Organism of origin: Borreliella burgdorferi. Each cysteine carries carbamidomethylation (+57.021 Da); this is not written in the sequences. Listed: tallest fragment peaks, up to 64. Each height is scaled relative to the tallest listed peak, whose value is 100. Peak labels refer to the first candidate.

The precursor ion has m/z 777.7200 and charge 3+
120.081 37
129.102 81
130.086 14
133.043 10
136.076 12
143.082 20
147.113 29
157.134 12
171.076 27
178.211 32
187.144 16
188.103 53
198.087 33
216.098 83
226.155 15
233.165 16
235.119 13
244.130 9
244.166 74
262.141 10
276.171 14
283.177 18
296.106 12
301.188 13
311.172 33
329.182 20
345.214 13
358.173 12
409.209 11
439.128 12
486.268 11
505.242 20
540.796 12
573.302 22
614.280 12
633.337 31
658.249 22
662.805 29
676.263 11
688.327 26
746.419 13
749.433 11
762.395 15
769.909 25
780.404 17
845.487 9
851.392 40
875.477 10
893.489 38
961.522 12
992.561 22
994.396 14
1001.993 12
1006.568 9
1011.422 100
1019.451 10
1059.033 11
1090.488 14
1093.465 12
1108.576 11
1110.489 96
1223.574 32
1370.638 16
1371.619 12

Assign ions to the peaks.
y1 +K (147.113), y2 +P (244.166), y3 +T (345.214), y5 +NN (573.302), y6 +D (688.327), y7 +Y (851.392), y8 +C (1011.422), y9 +V (1110.489), y10 +I (1223.574), y11 +F (1370.638), y16^2 (1001.993), b2 +NT (216.098), b3 +I (329.182), b9 (1108.576), y1-H2O (129.102), y1-NH3 (130.086), y2-H2O (226.155), y8-NH3 (994.396), y9-NH3 (1093.465), b2-H2O (198.087), b3-H2O (311.172), a2 (188.103), a3 (301.188), int(DK) (244.130), int(FK) (276.171), int(KND) (358.173), int(CYD) (439.128), int(KNDK) (486.268), int(FKND) (505.242), imm(F) (120.081), imm(C(cam)) (133.043), imm(Y) (136.076), y11 iso1 (1371.619)

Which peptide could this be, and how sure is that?
NTIFKNDKFIVCYDNNTPK
Confidence: 99%

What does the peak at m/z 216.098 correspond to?
At m/z 216.098 the ion is b2, which denotes the first 2 residues (NT), charge 1+.

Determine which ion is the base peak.
The peak at m/z 1011.422 is y8: the last 8 residues (CYDNNTPK), charge 1+.

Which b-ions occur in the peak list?
b2, b3 and b9.

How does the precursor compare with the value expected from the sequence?
From the calculated m/z, 777.7194, an error of +0.7 ppm follows.